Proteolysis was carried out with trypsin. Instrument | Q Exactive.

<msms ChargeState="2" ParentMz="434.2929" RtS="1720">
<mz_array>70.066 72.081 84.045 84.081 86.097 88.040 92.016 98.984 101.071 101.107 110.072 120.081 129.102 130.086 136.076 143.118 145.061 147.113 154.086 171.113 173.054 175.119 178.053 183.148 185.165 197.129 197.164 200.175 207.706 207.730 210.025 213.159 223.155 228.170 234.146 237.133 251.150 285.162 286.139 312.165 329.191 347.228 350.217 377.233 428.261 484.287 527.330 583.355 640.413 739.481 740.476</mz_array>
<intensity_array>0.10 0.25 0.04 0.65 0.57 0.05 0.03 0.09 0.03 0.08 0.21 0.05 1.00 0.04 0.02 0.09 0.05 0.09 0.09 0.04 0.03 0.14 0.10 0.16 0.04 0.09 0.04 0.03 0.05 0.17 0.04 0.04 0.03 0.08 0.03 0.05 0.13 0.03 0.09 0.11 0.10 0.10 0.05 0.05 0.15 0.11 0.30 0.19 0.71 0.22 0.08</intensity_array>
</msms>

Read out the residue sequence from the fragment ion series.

Precursor (2+) at m/z 434.2929: neutral mass 866.571 Da.

y ladder, read from the C-terminal end, beginning with water plus a proton (19.018):
y1 175.119: +156.101 = R
y3 329.191: +154.072 = perhaps G + P (order unknown)
y4 428.261: +99.070 = V
y5 527.330: +99.069 = V
y6 640.413: +113.083 = L/I
y7 739.481: +99.068 = V
Subtracting the last y ion from MH+: 128.10 = K

These singly charged ions give only part of the sequence: KVLVV[154.072]R. L is written for L/I.

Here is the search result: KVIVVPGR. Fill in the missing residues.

PG weighs 154.074, for the gap of 154.072.
The whole peptide comes to 866.570 Da, against 866.571 measured.

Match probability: 99%
Explained peaks: 175.12 [y1+] | 329.19 [y3+] | 428.26 [y4+] | 527.33 [y5+] | 640.41 [y6+] | 739.48 [y7+] | 228.17 [b2+] | 312.17 [y3-NH3+] | 101.11 [a1+] | 200.18 [a2+] | 70.07 [imm(P)] | 72.08 [imm(V)] | 84.08 [imm(K-NH3)] | 86.10 [imm(L/I)]
Likely interfering peptide: DGLVHISK/2 at m/z 434.75, with 147.11 [y1+] | 173.05 [b2+] | 234.15 [y2+] | 286.14 [b3+] | 347.23 [y3+] | 484.29 [y4+] | 583.36 [y5+]